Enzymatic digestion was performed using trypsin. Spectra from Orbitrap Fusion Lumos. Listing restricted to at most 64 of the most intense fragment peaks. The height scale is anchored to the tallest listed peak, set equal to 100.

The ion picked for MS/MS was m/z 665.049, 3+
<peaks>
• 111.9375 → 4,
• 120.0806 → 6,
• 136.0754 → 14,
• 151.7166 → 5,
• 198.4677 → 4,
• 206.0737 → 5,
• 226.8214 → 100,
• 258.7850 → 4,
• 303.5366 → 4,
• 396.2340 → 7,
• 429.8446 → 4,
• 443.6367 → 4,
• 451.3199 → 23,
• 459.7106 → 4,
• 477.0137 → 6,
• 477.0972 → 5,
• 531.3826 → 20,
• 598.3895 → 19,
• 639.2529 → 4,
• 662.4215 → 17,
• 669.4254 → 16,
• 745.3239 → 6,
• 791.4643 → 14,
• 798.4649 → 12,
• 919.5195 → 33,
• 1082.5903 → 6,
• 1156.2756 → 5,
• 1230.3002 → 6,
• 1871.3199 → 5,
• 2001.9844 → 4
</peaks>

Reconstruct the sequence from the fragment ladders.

Precursor neutral mass is 1992.125 Da (m/z 665.049, charge state 3+).

y series read C-terminus first; origin at water plus a proton (19.018):
y1 451.3199: +432.3021 = K(+304.21)
y2 598.3895: +147.0696 = F
y3 669.4254: +71.0359 = A
y4 798.4649: +129.0395 = E
MH+ minus the last y ion: 1194.67 = an open gap

b series read N-terminus first; origin at a proton (1.007):
b2 531.3826: +530.3753 = perhaps L/I + L/I, after taking off the terminal +304.21
b3 662.4215: +131.0389 = M
b4 791.4643: +129.0428 = E
b5 919.5195: +128.0552 = Q
b6 1082.5903: +163.0708 = Y

b 1082.5903 plus y 798.4649 differs from the neutral mass plus two protons by 113.08 = L/I

Putting the steps together: [gap 530.3753]MEQYLEAFK[TMTpro]. This is not a full sequence. Read L as L or I.

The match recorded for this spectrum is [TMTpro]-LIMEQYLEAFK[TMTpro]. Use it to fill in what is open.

[TMTpro]-LI accounts for the 530.3753 gap (calc. 530.375).
The whole peptide comes to 1992.125 Da, against 1992.125 measured.

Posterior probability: 99%
Identified fragments:
- 120.0806: immonium F
- 136.0754: immonium Y
- 451.3199: y_1
- 531.3826: b_2
- 598.3895: y_2
- 662.4215: b_3
- 669.4254: y_3
- 791.4643: b_4
- 798.4649: y_4
- 919.5195: b_5
- 1082.5903: b_6